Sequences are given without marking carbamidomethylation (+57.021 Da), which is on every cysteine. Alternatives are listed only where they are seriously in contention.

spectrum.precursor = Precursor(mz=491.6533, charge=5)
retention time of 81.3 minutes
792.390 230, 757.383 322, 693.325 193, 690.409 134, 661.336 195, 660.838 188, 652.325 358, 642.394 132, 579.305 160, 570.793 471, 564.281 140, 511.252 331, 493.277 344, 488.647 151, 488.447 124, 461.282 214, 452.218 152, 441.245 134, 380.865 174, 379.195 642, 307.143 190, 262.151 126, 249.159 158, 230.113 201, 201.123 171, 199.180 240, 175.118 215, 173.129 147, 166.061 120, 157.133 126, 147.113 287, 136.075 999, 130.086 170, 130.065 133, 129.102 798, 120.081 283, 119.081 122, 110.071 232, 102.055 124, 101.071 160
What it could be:
#1 KKVENTRWDYLTQVEKECK (confidence 0.99)
Modifications: only the fixed ones; Molecular formula: C107H172N30O34S; Monoisotopic mass: 2453.2373 Da; Matched intensity: 55%; Source protein: Calcyclin-binding protein (CACYBP, Q9HB71); Precursor neutral mass: 2453.230 Da
Assignments:
m/z 147.113: y1
m/z 307.143: y2
m/z 564.281: y4
m/z 693.325: y5
m/z 792.390: y6
m/z 511.252: y8++
m/z 129.102: b2++
m/z 579.305: b9++
m/z 660.838: b10++
m/z 130.086: y1-NH3
m/z 452.218: y7-NH3++
m/z 570.793: b9-NH3++
m/z 652.325: b10-NH3++
m/z 230.113: internal-TQ
m/z 101.071: Imm-Q
m/z 102.055: Imm-E
m/z 136.075: Imm-Y
m/z 661.336: b10++ isotope

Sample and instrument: The sample was sourced from Homo sapiens. Conditions of this sample: strain: primary erythroid progenitor (CFU-E) cells; material: whole cell lysate; clinical group: healthy donor; treatment: unstimulated, growth factor deprived; method: label-free LC-MS/MS, Q Exactive. Proteolysis was carried out with trypsin. Dissociation method: HCD.